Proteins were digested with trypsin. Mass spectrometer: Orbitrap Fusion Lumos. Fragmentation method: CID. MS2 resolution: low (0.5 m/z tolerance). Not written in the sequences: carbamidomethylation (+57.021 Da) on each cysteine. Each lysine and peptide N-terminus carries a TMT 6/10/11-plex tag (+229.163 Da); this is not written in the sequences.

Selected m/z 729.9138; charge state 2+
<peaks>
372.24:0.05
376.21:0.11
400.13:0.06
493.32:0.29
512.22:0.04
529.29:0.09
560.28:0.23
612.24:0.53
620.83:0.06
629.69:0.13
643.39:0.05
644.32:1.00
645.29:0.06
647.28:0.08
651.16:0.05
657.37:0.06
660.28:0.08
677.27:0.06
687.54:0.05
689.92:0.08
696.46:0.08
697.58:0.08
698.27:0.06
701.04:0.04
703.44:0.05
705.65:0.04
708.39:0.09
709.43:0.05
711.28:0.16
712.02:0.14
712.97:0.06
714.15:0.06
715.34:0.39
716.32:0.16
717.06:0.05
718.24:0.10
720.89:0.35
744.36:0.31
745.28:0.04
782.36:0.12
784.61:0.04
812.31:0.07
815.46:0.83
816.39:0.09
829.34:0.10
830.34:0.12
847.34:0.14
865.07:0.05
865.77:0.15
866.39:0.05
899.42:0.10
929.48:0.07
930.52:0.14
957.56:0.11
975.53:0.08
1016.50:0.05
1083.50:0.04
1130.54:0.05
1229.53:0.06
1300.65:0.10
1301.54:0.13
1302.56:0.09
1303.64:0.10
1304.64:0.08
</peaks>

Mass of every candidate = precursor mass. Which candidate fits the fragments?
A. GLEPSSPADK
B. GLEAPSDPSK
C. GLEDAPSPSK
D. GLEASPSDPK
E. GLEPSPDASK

Answer: C
Matched b and y ions by option: 6 for A, 9 for B, 14 for C, 7 for D and 6 for E.

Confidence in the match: 0.99
Peak annotations: 372.24: a2, 376.21: y1, 400.13: b2, 512.22: b3-NH3, 529.29: b3, 560.28: y3, 644.32: b4, 645.29: b4 isotope, 647.28: y4, 715.34: b5, 716.32: b5 isotope, 720.89: p-H2O^2+, 744.36: y5, 745.28: y5 isotope, 812.31: b6, 815.46: y6, 816.39: y6 isotope, 899.42: b7, 930.52: y7, 1083.50: b9